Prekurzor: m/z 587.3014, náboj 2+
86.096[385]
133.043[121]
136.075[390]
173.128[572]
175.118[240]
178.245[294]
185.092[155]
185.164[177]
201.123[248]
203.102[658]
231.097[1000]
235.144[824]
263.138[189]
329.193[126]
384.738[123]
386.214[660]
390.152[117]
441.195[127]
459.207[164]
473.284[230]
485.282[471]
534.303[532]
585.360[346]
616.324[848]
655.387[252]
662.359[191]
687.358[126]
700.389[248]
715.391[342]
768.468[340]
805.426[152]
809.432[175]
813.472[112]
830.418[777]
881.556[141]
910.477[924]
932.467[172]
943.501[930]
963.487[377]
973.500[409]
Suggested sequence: TELDVMVGPGR - secure
Theoretical neutral mass: 1172.5860 Da
Matched intensity: 46%
Backbone bonds with an ion: 8 of 10
Order not shown by the fragments: T1-E2, P9-G10
Matched peaks:
86.096[385] imm L/I
133.043[121] none
136.075[390] none
173.128[572] none
175.118[240] y(1)
178.245[294] none
185.092[155] none
185.164[177] none
201.123[248] none
203.102[658] a(2)
231.097[1000] b(2)
235.144[824] none
263.138[189] none
329.193[126] y(3)
384.738[123] none
386.214[660] y(4)
390.152[117] none
441.195[127] b(4)-H2O
459.207[164] b(4)
473.284[230] none
485.282[471] y(5)
534.303[532] none
585.360[346] none
616.324[848] y(6)
655.387[252] none
662.359[191] none
687.358[126] none
700.389[248] none
715.391[342] y(7)
768.468[340] none
805.426[152] none
809.432[175] none
813.472[112] none
830.418[777] y(8)
881.556[141] none
910.477[924] none
932.467[172] none
943.501[930] y(9)
963.487[377] none
973.500[409] none
Probable second peptide in the scan: TVC[+57.0215]IDPEVIK (2+, m/z 587.31): b(2) = 201.12, y(5) = 585.36, y(6) = 700.39, y(7) = 813.47, y(8) = 973.50

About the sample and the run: The specimen is from Prevotella intermedia ATCC 25611 = DSM 20706. The sample: strain: ATCC 25611. Digestion of the proteins employed trypsin. Instrument | Orbitrap Fusion Lumos.